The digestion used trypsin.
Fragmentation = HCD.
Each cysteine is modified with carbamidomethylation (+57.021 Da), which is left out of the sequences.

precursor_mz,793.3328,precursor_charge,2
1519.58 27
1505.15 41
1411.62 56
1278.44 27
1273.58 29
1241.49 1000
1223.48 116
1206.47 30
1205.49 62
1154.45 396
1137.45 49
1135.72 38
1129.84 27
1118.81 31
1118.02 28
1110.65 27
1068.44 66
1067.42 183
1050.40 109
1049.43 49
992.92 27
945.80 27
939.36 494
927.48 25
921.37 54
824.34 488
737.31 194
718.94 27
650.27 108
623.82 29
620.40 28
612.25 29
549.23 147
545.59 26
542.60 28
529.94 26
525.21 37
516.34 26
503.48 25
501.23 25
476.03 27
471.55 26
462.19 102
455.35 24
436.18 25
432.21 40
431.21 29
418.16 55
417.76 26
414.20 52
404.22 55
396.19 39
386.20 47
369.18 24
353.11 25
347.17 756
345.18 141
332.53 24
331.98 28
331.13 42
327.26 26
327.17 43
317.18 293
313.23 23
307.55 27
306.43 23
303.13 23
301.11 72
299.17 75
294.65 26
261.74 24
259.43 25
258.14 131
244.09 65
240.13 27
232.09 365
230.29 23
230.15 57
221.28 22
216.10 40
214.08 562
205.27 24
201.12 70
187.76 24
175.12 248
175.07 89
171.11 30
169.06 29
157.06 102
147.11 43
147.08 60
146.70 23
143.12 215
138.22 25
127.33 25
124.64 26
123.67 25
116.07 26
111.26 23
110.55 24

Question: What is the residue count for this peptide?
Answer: Length: 16 residues.

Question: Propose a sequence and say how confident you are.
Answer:
1. SSGISSQN(+0.98)SSTSDGDR	0.99

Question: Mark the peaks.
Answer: {"y1": 175.12, "y3": 347.17, "y4": 462.19, "y5": 549.23, "y6": 650.27, "y7": 737.31, "y8": 824.34, "y9": 939.36, "y10": 1067.42, "y11": 1154.45, "y12": 1241.49, "b2": 175.07, "b3": 232.09, "b4": 345.18, "b5": 432.21, "y10-NH3": 1050.40, "y10-H2O^2+": 525.21, "y12-H2O": 1223.48, "y12-H2O^2+": 612.25, "b2-H2O": 157.06, "b3-H2O": 214.08, "b4-H2O": 327.17, "b5-H2O": 414.20, "b6-H2O": 501.23, "a2": 147.08, "a4": 317.18, "a5": 404.22, "int GI-CO": 143.12, "int GI": 171.11, "int IS": 201.12, "int SQ": 216.10, "int SGI-H2O": 240.13, "int QN(+0.98)": 244.09, "int SGI": 258.14, "int SSQ": 303.13, "int SQN(+0.98)": 331.13, "int SSQN(+0.98)": 418.16}

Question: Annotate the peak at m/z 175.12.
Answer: m/z 175.12 corresponds to y1, i.e. the last residue (R), charge 1+.

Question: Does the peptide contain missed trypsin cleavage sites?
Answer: Missed sites: 0.

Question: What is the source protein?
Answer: CDKN2A-interacting protein (CDKN2AIP, Q9NXV6), residues 193 to 208.